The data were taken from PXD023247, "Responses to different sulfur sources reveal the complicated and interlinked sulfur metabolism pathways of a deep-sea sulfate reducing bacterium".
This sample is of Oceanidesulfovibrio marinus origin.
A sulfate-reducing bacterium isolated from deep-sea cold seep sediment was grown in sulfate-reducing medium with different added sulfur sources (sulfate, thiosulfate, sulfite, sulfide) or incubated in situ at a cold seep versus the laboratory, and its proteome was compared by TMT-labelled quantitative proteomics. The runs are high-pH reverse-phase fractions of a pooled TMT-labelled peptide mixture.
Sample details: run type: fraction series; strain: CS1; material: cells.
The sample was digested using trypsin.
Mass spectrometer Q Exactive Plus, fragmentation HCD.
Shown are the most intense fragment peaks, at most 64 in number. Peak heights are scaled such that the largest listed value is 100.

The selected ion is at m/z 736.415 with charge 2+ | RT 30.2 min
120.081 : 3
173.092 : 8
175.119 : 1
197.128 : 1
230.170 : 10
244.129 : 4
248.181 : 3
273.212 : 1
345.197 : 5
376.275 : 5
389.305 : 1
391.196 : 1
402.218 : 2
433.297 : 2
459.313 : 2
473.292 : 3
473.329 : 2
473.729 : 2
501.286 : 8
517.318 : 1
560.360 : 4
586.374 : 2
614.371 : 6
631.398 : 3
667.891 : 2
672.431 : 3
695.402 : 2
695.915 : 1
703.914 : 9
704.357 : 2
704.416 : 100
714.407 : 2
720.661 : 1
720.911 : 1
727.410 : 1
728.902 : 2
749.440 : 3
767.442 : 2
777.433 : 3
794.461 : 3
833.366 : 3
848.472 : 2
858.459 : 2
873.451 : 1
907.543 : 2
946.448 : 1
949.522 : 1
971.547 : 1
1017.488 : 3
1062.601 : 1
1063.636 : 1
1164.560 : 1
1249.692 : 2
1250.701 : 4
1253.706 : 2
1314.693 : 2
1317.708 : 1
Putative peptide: (tmt)-DGVIYATM(ox)K(tmt)
Conf.: confident, 99%
PTMs: a TMT 6/10/11-plex tag on the N-terminus, oxidation on M8 and a TMT 6/10/11-plex tag on K9 | Formula: C60[13C]8H112N12[15N]2O19S | Theoretical neutral mass: 1470.8158 Da | Share of listed intensity explained: 69% | Bonds covered: 8 of 8 | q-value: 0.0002 | From protein: sulfate adenylyltransferase (sat, A0A6P1ZKR7) | Precursor neutral mass: 1470.815 Da | Residues the ladder does not order: none
Peak identities: 376.275: y1 | 695.402: y4 | 858.459: y5 | 971.547: y6 | 345.197: b1 | 402.218: b2 | 501.286: b3 | 614.371: b4 | 777.433: b5 | 848.472: b6 | 949.522: b7 | 459.313: y2-CH4SO | 560.360: y3-CH4SO | 631.398: y4-CH4SO | 794.461: y5-CH4SO | 907.543: y6-CH4SO | 1063.636: y8-CH4SO | 473.292: a3 | 586.374: a4 | 749.440: a5 | 704.416: parent-CH4SO 2+ | 727.410: parent-H2O 2+ | 230.170: cleaved tag